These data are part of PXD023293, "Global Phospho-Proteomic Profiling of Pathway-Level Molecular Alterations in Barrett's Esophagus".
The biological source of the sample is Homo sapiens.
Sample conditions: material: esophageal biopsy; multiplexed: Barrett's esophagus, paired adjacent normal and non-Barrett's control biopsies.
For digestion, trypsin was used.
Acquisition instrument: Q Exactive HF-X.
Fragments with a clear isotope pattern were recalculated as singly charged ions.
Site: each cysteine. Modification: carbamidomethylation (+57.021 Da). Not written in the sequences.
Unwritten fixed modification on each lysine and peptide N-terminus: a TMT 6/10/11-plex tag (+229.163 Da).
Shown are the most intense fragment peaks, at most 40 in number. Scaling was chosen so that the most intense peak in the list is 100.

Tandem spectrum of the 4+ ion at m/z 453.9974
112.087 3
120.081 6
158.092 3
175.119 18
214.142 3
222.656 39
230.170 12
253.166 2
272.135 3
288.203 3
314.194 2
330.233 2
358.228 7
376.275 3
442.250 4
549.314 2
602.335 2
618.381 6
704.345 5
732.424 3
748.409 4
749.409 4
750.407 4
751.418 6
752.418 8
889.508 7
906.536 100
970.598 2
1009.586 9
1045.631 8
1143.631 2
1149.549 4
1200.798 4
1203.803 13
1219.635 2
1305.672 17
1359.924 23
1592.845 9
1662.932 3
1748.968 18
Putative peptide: M[+15.9949]EFDEKDLRR - high, 90%
Error: -0.0 ppm
Explained intensity: 34%
Backbone bonds with an ion: 3 of 9
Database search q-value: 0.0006
Source protein: Dynamin-2 (DNM2, P50570)
Residues: 377-386
Taxon: Homo sapiens
Marked peaks:
112.087,Imm-R-NH3
120.081,Imm-F
158.092,y1-NH3
175.119,y1
214.142,y3-NH3++
222.656,y3++
230.170,intact tag
314.194,y2-NH3
442.250,b2-CH4SO
602.335,int(DEK)
704.345,b4-CH4SO
749.409,int(FDEK)
1045.631,y6
1143.631,y7-NH3
1305.672,b7-CH4SO